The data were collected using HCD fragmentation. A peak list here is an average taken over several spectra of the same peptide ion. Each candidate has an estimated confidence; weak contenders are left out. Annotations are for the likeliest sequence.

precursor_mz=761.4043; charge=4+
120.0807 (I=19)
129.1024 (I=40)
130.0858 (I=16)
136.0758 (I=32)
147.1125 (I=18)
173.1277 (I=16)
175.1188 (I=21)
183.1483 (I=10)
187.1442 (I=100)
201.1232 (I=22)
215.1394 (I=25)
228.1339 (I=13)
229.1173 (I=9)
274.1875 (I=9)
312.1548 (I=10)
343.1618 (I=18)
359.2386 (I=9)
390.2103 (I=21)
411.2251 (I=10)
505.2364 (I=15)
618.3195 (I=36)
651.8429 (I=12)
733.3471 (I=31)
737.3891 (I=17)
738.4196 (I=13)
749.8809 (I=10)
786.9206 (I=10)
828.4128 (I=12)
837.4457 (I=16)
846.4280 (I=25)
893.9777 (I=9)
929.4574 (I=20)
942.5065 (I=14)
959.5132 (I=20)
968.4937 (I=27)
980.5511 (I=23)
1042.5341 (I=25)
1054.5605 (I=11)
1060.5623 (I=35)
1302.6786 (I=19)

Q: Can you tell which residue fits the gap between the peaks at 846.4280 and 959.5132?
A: Gap 113.0852: leucine or isoleucine (L/I), residue mass 113.0841.

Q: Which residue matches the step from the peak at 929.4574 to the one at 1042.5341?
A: Between the peaks lies a gap of 113.0767, matching leucine or isoleucine (L/I), for which the residue mass is 113.0841.

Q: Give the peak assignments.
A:
| m/z | ion |
|---|---|
| 175.1188 | y1 |
| 390.2103 | y3 |
| 505.2364 | y4 |
| 618.3195 | y5 |
| 733.3471 | y6 |
| 846.4280 | y7 |
| 959.5132 | y8 |
| 1060.5623 | y9 |
| 737.3891 | y13(2+) |
| 786.9206 | y14(2+) |
| 837.4457 | y15(2+) |
| 893.9777 | y16(2+) |
| 215.1394 | b2 |
| 929.4574 | b8 |
| 1042.5341 | b9 |
| 828.4128 | y7-18 |
| 312.1548 | b3-18 |
| 187.1442 | a2 |
| 173.1277 | int TV-28 |
| 201.1232 | int TV |
| 229.1173 | int ID |
| 343.1618 | int IDN |

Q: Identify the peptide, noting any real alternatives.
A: TIDDLKDQIVDLTVGNNKTLLDIDNTR (0.99)